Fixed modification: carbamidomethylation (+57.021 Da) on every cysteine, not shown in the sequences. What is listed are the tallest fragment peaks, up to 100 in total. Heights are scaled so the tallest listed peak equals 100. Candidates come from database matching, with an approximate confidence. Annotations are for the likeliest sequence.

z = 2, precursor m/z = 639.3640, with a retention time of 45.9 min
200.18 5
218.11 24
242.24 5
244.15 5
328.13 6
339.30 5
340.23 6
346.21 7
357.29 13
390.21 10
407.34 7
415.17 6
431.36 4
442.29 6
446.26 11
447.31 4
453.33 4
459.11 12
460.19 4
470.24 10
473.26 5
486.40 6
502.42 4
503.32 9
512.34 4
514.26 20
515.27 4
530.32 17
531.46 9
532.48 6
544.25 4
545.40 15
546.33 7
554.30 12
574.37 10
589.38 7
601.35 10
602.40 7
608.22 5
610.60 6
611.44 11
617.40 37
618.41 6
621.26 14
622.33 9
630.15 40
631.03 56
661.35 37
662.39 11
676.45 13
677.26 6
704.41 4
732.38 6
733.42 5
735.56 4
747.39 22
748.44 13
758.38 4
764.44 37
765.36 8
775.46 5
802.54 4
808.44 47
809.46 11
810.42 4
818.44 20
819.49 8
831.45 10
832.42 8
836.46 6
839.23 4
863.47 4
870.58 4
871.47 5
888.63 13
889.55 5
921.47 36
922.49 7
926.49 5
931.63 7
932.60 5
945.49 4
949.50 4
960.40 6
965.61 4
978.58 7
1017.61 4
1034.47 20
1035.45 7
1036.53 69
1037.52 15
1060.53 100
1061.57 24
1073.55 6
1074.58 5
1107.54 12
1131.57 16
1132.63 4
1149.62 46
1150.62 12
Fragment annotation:
m/z 218.11: y2
m/z 390.21: y4
m/z 503.32: y5
m/z 574.37: y6
m/z 661.35: y7
m/z 808.44: y8
m/z 921.47: y9
m/z 1036.53: y10
m/z 1149.62: y11
m/z 242.24: b2
m/z 357.29: b3
m/z 470.24: b4
m/z 617.40: b5
m/z 704.41: b6
m/z 775.46: b7
m/z 888.63: b8
m/z 945.49: b9
m/z 1060.53: b10
m/z 1131.57: b11
m/z 200.18: y2-H2O
m/z 339.30: b3-H2O
m/z 340.23: b3-NH3
m/z 453.33: b4-NH3
m/z 758.38: b7-NH3
m/z 870.58: b8-H2O
m/z 871.47: b8-NH3
m/z 442.29: a4
m/z 589.38: a5
m/z 676.45: a6
m/z 747.39: a7
m/z 630.15: parent-H2O^2+
m/z 618.41: b5 13C
m/z 662.39: y7 13C
m/z 809.46: y8 13C
m/z 889.55: b8 13C
m/z 922.49: y9 13C
m/z 1037.52: y10 13C
m/z 1061.57: b10 13C
m/z 1150.62: y11 13C
What it could be:
  KLDLFSALGDAK 99%
Theoretical neutral mass: 1276.7027 Da | Bonds covered: 11 of 11 | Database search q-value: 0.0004 | Residues whose order the peaks leave open: none

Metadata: Recorded for this sample: run type: standard; material: synthetic tryptic peptide pool. For these measurements the instrument was Orbitrap Fusion ETD and fragmentation was done by CID. Low-resolution MS/MS; allow 0.5 m/z on fragment masses. Sample: chemically synthesised peptides.